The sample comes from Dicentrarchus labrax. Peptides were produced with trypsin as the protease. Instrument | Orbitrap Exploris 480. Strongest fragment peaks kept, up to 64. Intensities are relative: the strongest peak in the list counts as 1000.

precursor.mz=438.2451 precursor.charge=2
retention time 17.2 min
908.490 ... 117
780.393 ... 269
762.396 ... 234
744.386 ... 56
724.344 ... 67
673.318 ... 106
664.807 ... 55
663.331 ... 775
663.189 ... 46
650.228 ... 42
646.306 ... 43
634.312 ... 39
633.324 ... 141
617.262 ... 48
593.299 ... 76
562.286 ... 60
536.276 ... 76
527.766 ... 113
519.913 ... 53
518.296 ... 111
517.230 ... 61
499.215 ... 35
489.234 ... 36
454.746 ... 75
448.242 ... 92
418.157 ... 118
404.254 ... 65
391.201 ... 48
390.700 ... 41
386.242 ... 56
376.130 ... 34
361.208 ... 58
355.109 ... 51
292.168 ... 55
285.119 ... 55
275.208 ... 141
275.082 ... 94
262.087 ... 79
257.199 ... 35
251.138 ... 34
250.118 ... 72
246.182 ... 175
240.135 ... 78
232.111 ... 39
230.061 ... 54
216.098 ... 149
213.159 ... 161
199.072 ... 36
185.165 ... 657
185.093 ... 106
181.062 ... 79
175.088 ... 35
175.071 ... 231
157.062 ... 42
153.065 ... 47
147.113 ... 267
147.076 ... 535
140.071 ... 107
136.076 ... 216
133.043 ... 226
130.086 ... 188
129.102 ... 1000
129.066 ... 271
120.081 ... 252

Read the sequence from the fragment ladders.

Precursor m/z 438.2451, charge 2+, neutral mass 874.476 Da.

For the y series, read from the C-terminus and start from water plus a proton (19.018):
y1 147.113: +128.095 = K
y2 246.182: +99.069 = V
y3 361.208: +115.026 = D
y4 448.242: +87.034 = S
y5 562.286: +114.044 = N
y6 663.331: +101.045 = T
y7 762.396: +99.065 = V
Final y -> MH+: 113.09 = L/I

Assigned peptide IVTNSDVK, theoretical mass 874.476 Da. The masses do not tell L from I, so that choice is not read from the ladders.

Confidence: 99%
What each peak is: y1-H2O at 129.102, y1-NH3 at 130.086, y1 at 147.113, a2 at 185.165, b2 at 213.159, y2 at 246.182, y3 at 361.208, int(TNSD) at 418.157, y4 at 448.242, y5 at 562.286, y6-NH3 at 646.306, y6 at 663.331, y7-H2O at 744.386, y7 at 762.396